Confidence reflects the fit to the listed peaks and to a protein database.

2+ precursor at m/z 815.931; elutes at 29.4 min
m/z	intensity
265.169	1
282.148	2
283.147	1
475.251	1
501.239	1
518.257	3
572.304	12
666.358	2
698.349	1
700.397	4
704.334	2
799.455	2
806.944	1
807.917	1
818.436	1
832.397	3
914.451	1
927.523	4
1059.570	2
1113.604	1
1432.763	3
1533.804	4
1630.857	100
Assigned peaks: 475.251 y5, 572.304 y6 +P, 700.397 y7 +K, 927.523 y9 +QV, 1113.604 y10 +W, 666.358 y12(2+) +FA, 1432.763 y13 +T, 1533.804 y14 +T, 518.257 b5, 704.334 b6 +W, 832.397 b7 +Q, 1059.570 b9 +VK, 282.148 b3-H2O, 698.349 b13-H2O(2+), 1630.857 prec
Best candidate: PTTFAWQVKPGAEAK
Estimated probability: 99%
Modifications: none; Intensity explained: 93%; Bond coverage: 9 of 14; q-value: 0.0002; Protein: Stalk-specific protein X (stpX, A0A0H3C927); Location: 288-302; Cleavage: one end was not made by the enzyme

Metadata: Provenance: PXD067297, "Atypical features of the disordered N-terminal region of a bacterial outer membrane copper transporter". The sample comes from Caulobacter vibrioides NA1000. Sample conditions: strain: NA1000; medium: PYE. Proteins were cut into peptides with trypsin. Source instrument: timsTOF Pro.